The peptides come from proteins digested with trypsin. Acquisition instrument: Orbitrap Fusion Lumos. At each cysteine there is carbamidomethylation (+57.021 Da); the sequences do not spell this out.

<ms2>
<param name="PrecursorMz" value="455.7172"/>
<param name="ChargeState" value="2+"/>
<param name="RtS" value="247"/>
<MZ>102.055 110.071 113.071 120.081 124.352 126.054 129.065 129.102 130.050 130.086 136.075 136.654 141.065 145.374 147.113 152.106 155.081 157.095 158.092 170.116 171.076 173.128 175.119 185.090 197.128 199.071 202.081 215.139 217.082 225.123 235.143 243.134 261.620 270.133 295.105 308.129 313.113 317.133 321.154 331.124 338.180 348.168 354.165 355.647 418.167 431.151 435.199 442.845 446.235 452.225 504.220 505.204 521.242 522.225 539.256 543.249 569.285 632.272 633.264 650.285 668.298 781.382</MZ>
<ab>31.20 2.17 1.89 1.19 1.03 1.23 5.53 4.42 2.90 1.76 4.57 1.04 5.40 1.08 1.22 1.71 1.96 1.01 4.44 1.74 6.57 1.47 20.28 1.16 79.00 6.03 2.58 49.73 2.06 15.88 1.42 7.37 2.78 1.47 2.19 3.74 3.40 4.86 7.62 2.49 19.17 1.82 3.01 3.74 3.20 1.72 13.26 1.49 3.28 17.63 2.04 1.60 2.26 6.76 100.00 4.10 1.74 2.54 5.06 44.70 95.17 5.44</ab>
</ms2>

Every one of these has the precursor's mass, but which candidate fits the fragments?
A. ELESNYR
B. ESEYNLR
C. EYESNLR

Candidate A: ELESNYR.

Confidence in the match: 0.99
Fragment annotation:
| m/z | ion |
|---|---|
| 102.055 | a1 |
| 136.075 | imm. Y |
| 158.092 | y1-NH3 |
| 175.119 | y1 |
| 199.071 | internal ES-H2O |
| 202.081 | internal SN |
| 215.139 | a2 |
| 217.082 | internal ES |
| 225.123 | b2-H2O |
| 243.134 | b2 |
| 261.620 | y4-NH3²⁺ |
| 270.133 | y4²⁺ |
| 313.113 | internal ESN-H2O |
| 321.154 | y2-NH3 |
| 331.124 | internal ESN |
| 338.180 | y2 |
| 354.165 | b3-H2O |
| 435.199 | y3-NH3 |
| 452.225 | y3 |
| 521.242 | y4-H2O |
| 522.225 | y4-NH3 |
| 539.256 | y4 |
| 650.285 | y5-H2O |
| 668.298 | y5 |
| 781.382 | y6 |